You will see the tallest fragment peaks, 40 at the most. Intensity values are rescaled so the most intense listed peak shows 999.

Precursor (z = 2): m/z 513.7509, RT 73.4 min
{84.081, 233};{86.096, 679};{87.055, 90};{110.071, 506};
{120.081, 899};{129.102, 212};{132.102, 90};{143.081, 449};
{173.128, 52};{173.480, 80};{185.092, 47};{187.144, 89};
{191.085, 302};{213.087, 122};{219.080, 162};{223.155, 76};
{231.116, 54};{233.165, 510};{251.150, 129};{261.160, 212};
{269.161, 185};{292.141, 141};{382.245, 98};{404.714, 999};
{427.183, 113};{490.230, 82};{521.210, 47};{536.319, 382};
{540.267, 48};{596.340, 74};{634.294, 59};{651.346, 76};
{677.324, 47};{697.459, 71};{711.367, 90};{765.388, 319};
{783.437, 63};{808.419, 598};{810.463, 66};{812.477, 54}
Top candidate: SMPDVDLHL
ID confidence: 0.99
Mods: none | Formula: C44H71N11O15S | Backbone bonds with an ion: 6 of 8 | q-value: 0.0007 | Taxon: Homo sapiens | Order not fixed by the main ion series: S1-M2, V5-D6
Explained peaks:
ion	m/z
imm(L/I)	86.096
imm(H)	110.071
y1	132.102
internal PD-CO	185.092
a2	191.085
internal PD	213.087
b2	219.080
y2-H2O	251.150
y2	269.161
y3	382.245
y7 2+	404.714
internal PDVD	427.183
internal PDVDL	540.267
y5	596.340
internal PDVDLH	677.324
y6	711.367
y7	808.419
Likely interfering peptide: FLNDPGHLL, 2+, precursor 513.27. Ions: b2 261.160, b4 490.230, y5 536.319, y6 651.346, y7 765.388

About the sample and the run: Source organism: Homo sapiens. The sample: run type: fraction series; strain: SK-N-MC expressing HLA-A*02:01; material: cells; health: Ewing sarcoma; treatment: interferon gamma; dose: 100 IU/mL; time: 24 h; extract: HLA class I peptides (bb7.2 immunoprecipitation); fraction: 5. The peptides under study were measured in the absence of a protease digestion step. How were the spectra acquired? On Orbitrap Fusion, using HCD.